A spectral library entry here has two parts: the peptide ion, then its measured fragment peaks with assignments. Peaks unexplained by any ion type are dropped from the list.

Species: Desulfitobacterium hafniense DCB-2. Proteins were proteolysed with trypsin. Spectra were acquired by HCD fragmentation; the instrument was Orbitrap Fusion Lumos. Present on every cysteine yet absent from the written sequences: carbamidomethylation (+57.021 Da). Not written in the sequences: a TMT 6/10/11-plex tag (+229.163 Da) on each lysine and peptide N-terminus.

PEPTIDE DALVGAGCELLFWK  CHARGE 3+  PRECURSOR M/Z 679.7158
102.055 90 E immonium
120.081 183 F immonium
133.043 127 C(cam) immonium
159.092 90 W immonium
218.060 87 internal GC
230.171 288 whole tag
290.081 130 internal CE
345.198 75 b1
347.103 80 internal GCE
376.277 769 y1
416.235 195 b2
501.325 70 a3
529.320 604 b3
562.357 999 y2
628.389 723 b4
685.410 737 b5
709.426 817 y3
728.452 63 a6
756.448 424 b6
813.469 451 b7
822.510 274 y4
945.505 64 a8
973.500 178 b8
1074.548 123 a9
1102.543 639 b9
1215.628 143 b10
Probability correct: 0.99

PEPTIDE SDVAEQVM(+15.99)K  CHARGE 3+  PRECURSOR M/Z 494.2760
101.071 101 Q immonium
102.055 171 E immonium
201.088 80 internal AE
230.171 404 whole tag
317.204 51 b1
376.277 547 y1
432.231 937 b2
459.315 807 y2-CH4SO
503.305 117 a3
523.313 435 y2
531.300 929 b3
558.384 299 y3-CH4SO
574.342 118 a4
602.337 999 b4
622.382 167 y3
686.442 52 y4-CH4SO
703.385 147 a5
731.380 583 b5
831.443 101 a6
859.439 268 b6
Probability correct: 0.99